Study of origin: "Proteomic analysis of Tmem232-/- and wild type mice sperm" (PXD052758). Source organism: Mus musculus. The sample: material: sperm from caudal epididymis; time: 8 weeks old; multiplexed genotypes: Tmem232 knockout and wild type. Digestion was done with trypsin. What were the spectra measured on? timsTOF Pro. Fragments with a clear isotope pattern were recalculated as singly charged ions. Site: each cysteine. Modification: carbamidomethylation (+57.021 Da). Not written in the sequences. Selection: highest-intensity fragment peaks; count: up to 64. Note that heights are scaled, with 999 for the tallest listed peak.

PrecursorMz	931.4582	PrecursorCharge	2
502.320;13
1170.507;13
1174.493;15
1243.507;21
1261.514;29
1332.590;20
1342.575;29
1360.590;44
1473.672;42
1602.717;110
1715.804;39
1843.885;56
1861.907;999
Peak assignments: y4+ 502.320, b9+ 1174.493, b10+ +S 1261.514, b11+ +V 1360.590, b12+ +L 1473.672, b13+ +E 1602.717, b14+ +L 1715.804, b10-H2O+ 1243.507, b11-H2O+ 1342.575, a11+ 1332.590, p+ 1861.907
Leading candidate: HFRDEELSCSVLELK (90%)
Mods: only the fixed ones
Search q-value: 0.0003
Measured neutral mass: 1860.902 Da
Residues whose order the peaks leave open: H1-C9